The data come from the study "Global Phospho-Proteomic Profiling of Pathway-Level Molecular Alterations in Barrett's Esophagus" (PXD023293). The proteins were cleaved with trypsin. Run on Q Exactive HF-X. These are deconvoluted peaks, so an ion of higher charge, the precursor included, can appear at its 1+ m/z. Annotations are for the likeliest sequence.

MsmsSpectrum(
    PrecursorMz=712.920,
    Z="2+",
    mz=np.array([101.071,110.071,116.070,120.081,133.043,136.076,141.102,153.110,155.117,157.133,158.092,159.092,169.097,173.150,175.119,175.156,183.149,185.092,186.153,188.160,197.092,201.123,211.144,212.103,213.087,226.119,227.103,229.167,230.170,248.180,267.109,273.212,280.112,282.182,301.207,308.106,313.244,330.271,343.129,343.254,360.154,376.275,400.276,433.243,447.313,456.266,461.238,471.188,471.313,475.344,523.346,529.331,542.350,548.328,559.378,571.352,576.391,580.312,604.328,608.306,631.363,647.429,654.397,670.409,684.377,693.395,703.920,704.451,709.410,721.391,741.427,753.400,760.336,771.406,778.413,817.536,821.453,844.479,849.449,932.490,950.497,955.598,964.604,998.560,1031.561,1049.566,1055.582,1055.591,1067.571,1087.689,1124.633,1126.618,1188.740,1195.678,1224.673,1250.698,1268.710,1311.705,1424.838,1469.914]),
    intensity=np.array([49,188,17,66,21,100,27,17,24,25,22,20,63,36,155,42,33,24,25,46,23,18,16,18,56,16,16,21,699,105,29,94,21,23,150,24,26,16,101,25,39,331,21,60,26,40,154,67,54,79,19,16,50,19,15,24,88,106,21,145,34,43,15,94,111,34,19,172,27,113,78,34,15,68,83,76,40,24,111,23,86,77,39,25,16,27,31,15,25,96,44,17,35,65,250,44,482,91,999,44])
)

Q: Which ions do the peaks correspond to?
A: imm(F) 120.081, imm(C(cam)) 133.043, cleaved tag 230.170, a1 273.212, b1 301.207, y1 376.275, a2 433.243, b2 461.238, y2 475.344, y3 576.391, a3 580.312, b3 608.306, y4 647.429, a4 693.395, p-H2O++ 703.920, y5 704.451, b4 721.391, b5 778.413, y6 817.536, a6 821.453, b6 849.449, b7-H2O 932.490, b7 950.497, y7 964.604, b8-H2O 1031.561, b8 1049.566, y8 1124.633, p 1424.838

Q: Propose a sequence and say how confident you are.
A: [+229.1629]-AC[+57.0215]FLGATVK[+229.1629]
Probability correct: 99%

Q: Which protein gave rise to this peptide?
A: L-2-hydroxyglutarate dehydrogenase, mitochondrial (L2HGDH, Q9H9P8), residues 375 to 383.

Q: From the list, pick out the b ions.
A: b1, b2, b3, b4, b5, b6, b7 and b8.